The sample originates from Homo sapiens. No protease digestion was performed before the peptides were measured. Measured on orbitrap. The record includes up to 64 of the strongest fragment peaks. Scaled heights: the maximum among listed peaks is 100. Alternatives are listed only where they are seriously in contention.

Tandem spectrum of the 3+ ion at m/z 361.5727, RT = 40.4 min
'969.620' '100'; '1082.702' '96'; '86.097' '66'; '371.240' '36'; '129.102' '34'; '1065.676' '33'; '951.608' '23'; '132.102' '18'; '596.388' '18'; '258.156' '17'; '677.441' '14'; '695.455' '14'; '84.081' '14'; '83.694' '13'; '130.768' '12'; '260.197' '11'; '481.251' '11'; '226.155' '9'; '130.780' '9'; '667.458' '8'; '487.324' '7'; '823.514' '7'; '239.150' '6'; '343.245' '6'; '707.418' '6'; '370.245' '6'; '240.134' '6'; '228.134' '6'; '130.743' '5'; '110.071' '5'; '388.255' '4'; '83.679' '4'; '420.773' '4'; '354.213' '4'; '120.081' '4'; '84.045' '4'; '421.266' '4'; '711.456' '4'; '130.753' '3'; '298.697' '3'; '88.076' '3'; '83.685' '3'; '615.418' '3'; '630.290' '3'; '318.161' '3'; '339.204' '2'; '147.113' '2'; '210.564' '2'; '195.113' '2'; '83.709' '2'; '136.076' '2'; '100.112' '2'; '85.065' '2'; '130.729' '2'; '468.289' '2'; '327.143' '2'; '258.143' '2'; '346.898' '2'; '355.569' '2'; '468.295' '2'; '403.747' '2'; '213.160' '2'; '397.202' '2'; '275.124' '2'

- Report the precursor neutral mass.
  Result 1081.696 Da; calc: (m/z − 1.00728) × 3.

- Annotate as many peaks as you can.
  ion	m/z
p	1082.702
imm(L/I)	86.097
b3	371.240
b8	951.608
y1	132.102
b5	596.388
b2	258.156
b6-18	677.441
b6	695.455
imm(K-17)	84.081
y2	260.197
a6	667.458
y4	487.324
b7	823.514
a3	343.245
y3-18	370.245
y3	388.255
b3-17	354.213
imm(Q-17)	84.045
b5^2	298.697
y5	615.418
p-18^3	355.569
b4	468.295
b7-17^2	403.747

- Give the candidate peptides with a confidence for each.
  TRIPKVQKL
Conf.: near certain, 99%